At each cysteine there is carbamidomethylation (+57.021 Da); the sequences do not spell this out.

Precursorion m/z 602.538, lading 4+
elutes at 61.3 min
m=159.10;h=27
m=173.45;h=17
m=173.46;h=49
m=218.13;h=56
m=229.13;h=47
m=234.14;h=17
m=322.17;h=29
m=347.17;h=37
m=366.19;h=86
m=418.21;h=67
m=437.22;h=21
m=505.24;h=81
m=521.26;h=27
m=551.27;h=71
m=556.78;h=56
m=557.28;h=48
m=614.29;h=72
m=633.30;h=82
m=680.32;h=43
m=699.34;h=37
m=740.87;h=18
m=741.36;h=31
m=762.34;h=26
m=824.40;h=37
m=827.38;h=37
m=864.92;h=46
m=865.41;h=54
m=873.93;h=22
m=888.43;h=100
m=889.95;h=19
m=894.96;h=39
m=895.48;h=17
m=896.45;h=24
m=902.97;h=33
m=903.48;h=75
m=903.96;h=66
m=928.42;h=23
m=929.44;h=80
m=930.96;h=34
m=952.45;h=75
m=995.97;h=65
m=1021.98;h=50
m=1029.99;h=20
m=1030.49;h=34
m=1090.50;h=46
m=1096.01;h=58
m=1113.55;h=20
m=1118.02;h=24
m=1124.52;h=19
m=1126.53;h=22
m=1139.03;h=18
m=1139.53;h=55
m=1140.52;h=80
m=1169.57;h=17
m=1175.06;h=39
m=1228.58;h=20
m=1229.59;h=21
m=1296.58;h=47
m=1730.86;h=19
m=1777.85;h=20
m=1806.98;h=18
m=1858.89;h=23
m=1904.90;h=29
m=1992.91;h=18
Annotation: 218.13 -> z2, 229.13 -> c2, 234.14 -> y2, 347.17 -> z3, 366.19 -> c3, 418.21 -> z4, 437.22 -> c4, 505.24 -> z5, 521.26 -> y5, 551.27 -> c5, 556.78 -> z10++, 614.29 -> z11++, 633.30 -> z6, 680.32 -> c6, 740.87 -> z14++, 741.36 -> z14++ 13C, 762.34 -> z7, 827.38 -> c7, 864.92 -> z16++, 865.41 -> z16++ 13C, 888.43 -> c16++, 928.42 -> c8, 929.44 -> z17++, 952.45 -> c17++, 995.97 -> c18++, 1021.98 -> z19++, 1090.50 -> z20++, 1096.01 -> c20++, 1113.55 -> z10+H, 1139.03 -> z21++, 1139.53 -> c21++, 1228.58 -> z11+H, 1296.58 -> c12, 1858.89 -> z17+H
Match: NPHANEFTVPGDRPPEQSAESK
Estimated probability: 99%
Calculated monoisotopic mass: 2406.1200 Da
Matched intensity: 64%
Cleavages seen: 17 of 21
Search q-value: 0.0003
Protein match: Pecanex-like protein 1 (Pcnx1, Q9QYC1)
Residues: 496-517
Protein's organism: Mus musculus
Neutral mass: 2406.123 Da

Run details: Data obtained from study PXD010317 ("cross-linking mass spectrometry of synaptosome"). Species sampled: Mus musculus. Sample details: run type: fraction series; strain: C57BL/6; material: cerebellum; extract: synaptosome fraction; treatment: DSSO cross-linking; fraction: SCX fraction 18. Proteins were subjected to digestion with trypsin. The instrument in this experiment was LTQ Orbitrap Elite; ions were fragmented by ETD.